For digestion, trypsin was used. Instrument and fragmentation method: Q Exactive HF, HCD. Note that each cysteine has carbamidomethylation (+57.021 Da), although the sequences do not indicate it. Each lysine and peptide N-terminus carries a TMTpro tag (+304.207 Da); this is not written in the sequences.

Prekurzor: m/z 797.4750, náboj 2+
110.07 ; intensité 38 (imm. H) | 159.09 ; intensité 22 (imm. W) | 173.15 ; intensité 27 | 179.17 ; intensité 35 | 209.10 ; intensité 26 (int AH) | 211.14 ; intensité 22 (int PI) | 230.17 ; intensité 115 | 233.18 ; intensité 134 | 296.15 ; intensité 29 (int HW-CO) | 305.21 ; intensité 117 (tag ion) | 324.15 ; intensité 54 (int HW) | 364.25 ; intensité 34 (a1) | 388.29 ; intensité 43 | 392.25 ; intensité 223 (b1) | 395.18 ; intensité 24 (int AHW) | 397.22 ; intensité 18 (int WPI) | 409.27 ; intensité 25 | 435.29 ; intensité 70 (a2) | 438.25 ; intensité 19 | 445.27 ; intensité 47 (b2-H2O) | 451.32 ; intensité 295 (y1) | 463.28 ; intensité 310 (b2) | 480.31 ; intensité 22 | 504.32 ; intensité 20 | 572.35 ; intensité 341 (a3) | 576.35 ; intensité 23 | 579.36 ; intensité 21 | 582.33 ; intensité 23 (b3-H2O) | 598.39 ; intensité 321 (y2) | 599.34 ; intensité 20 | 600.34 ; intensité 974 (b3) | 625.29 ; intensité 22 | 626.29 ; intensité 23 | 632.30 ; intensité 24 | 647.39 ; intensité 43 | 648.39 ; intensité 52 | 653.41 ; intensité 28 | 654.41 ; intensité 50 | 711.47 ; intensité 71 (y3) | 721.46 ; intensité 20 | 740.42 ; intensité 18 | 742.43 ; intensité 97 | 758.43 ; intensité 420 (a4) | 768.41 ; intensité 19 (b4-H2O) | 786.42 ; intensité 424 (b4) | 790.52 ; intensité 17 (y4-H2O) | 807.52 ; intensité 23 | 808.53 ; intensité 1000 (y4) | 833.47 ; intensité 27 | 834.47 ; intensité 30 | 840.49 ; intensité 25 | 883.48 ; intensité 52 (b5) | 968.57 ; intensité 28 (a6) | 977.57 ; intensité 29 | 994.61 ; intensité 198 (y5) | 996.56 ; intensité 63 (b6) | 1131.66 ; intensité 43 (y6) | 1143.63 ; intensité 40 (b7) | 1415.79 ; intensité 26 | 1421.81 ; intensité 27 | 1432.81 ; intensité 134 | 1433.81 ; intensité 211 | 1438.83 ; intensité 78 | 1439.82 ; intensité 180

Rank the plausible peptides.
SAHWPIFK (prob. 99%)

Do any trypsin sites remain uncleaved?
There are none.

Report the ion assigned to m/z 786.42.
m/z 786.42: b4, the first 4 residues (SAHW), charge 1+.

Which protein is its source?
Eukaryotic translation initiation factor 3 subunit B (EIF3B, P55884), residues 423 to 430.

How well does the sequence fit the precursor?
The m/z should be 797.4735 in theory, so the error is +1.9 ppm.